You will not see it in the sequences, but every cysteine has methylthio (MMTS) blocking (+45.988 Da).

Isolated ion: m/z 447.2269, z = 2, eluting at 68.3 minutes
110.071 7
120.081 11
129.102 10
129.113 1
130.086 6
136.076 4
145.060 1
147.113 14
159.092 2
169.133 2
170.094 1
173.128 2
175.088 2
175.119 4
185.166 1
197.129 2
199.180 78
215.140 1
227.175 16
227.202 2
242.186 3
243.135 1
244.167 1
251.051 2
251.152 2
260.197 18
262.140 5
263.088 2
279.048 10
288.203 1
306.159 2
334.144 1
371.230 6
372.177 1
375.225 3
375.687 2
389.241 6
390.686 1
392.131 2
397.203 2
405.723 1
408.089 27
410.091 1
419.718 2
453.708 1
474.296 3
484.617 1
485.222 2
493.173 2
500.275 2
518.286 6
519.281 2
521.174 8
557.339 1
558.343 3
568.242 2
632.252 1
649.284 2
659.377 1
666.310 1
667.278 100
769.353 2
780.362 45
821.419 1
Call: LLCEELK
Probability correct: 50%
Runners-up: LICEELK (confidence 50%)
The sequence fits with Ile and with Leu.
Observed mass: 892.439 Da
Assigned peaks, assuming the first:
667.278 y5
199.180 a2
780.362 y6
408.089 internal CEE
260.197 y2
227.175 b2
147.113 y1
129.102 y1-H2O
279.048 internal CE
521.174 internal LCEE
518.286 y4
130.086 y1-NH3
371.230 y3-H2O
389.241 y3
242.186 y2-H2O
251.051 internal CE-CO
263.088 internal LC
500.275 y4-H2O
392.131 internal LCE
372.177 internal EEL
215.140 internal EL-CO
390.686 y6²⁺
334.144 y5²⁺
243.135 internal EL

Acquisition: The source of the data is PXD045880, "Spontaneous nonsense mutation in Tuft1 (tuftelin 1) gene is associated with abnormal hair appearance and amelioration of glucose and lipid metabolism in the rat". The sample comes from Rattus norvegicus. The sample: strain: BXH6 recombinant inbred; material: liver; genotype: wild type. For digestion, trypsin was used. For these measurements the instrument was Orbitrap Exploris 480 and fragmentation was done by HCD.